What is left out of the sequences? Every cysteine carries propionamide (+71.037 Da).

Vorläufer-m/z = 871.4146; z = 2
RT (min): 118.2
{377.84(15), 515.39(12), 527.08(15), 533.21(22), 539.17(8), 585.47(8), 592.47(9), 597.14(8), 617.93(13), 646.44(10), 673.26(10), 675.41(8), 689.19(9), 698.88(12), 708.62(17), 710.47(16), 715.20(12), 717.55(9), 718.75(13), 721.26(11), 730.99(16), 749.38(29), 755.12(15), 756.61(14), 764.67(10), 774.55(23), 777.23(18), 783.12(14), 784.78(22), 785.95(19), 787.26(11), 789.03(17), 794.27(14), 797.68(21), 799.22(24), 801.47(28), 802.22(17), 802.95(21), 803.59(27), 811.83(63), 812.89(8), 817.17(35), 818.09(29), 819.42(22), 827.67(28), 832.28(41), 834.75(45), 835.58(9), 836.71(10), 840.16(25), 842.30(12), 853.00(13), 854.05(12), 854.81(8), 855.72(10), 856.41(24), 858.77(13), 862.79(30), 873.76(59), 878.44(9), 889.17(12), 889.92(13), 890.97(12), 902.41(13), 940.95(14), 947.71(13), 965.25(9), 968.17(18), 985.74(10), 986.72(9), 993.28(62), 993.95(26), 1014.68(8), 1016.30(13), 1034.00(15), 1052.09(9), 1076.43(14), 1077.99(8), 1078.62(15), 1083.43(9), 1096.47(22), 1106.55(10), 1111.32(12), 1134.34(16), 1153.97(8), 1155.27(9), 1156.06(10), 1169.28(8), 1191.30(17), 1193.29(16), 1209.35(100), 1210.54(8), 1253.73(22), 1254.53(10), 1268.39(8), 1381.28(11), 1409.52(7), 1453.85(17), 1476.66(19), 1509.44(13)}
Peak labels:
533.21 y5
646.44 y6 +I
878.44 y8 +TM
993.28 y9 +D
1106.55 y10 +I
1253.73 y11 +F
749.38 b7
1096.47 b10 +DTM
1209.35 b11 +I
811.83 b15^2+
721.26 a7
862.79 precursor-18^2+
1210.54 b11 isotope
Possible sequences:
1. MGDGQFIDTMIKDGLT - almost certain, 99%
Calculated monoisotopic mass: 1740.8063 Da
Precursor error: +4.8 ppm
Bond coverage: 7 of 15
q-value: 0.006
Protein: Acetyl-CoA acetyltransferase (CPZ25_015195, A0A4V1GMA6)
Position in protein: 135-150
Species: Eubacterium maltosivorans
Neutral mass: 1740.815 Da
Cleavage: one end was not made by the enzyme
Order not fixed by the main ion series: M1-Q5, T9-M10, K12-L15

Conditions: Sample organism: Eubacterium maltosivorans. Conditions of this sample: material: cells; time: late exponential phase. enzyme=trypsin. Spectra were acquired by CID fragmentation; the instrument was LTQ Orbitrap. The fragment scans are low resolution (about ±0.5 m/z).